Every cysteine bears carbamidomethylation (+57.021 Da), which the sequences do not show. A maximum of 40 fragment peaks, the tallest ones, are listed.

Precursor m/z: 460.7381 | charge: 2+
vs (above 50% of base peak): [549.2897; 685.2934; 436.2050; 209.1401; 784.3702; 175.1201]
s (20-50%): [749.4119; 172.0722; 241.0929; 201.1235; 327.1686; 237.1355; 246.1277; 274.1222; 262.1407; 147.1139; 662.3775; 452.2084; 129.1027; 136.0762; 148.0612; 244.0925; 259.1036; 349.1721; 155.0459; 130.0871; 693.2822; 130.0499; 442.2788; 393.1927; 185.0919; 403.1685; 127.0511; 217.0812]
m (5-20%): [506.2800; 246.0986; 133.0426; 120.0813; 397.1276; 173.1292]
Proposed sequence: GNSLISSDK
Estimated probability: 0.99
Alternatives: none in contention
Chemical formula: C37H65N11O16 | Precursor error: +0.6 ppm | Matched intensity: 38% | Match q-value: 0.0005 | Protein: glucan 1,4-alpha-glucosidase (AO090003000321, Q2ULP9) | Protein's organism: Aspergillus oryzae | Termini: one end was not made by the enzyme | Residues the ladder does not order: G1-N2
Assigned peaks: y1-H2O (129.1027), y1-NH3 (130.0871), y1 (147.1139), b2-NH3 (155.0459), b2 (172.0722), b3-H2O (241.0929), b3 (259.1036), y2 (262.1407), y3 (349.1721), y4 (436.2050), y5 (549.2897), y6 (662.3775), y7 (749.4119)

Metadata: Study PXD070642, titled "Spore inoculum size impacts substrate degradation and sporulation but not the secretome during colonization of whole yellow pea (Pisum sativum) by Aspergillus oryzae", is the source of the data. Organisms in this study: Lathyrus oleraceus and Aspergillus oryzae RIB40. Conditions of this sample: material: aqueous extract of colonized pea; time: 7 days; medium: whole yellow pea (solid-state fermentation). The protease used was trypsin. The experiment used Orbitrap Exploris 480 as its mass spectrometer.